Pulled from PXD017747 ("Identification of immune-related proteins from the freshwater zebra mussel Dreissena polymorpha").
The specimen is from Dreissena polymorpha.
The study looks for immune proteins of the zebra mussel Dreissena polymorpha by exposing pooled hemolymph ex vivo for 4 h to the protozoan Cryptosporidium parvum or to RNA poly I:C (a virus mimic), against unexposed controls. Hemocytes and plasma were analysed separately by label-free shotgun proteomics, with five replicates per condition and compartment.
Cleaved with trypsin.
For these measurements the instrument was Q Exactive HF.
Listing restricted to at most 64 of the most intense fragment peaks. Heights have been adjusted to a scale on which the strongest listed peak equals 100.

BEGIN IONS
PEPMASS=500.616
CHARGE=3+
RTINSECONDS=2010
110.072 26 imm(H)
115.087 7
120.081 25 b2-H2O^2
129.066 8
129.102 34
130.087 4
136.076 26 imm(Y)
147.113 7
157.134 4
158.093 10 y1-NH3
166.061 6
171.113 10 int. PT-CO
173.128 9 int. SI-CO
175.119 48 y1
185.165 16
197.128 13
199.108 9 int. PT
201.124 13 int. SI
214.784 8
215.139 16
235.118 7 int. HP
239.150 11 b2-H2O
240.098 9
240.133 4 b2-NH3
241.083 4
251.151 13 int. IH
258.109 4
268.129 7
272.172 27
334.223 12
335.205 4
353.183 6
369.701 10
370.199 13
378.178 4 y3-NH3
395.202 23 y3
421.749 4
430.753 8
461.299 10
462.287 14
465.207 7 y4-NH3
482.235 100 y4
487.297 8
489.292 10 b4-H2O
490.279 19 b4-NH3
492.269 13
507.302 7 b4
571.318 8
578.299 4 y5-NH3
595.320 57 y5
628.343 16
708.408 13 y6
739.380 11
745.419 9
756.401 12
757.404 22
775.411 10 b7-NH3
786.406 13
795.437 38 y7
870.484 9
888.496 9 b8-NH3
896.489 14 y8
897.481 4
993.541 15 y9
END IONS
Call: QKIHPTSIISGYR [0.99]
Mods: none | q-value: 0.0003 | Protein match: T-complex protein 1 subunit alpha (DPMN_102628, A0A9D4LJC9) | Position in protein: 113-125 | Protein's organism: Dreissena polymorpha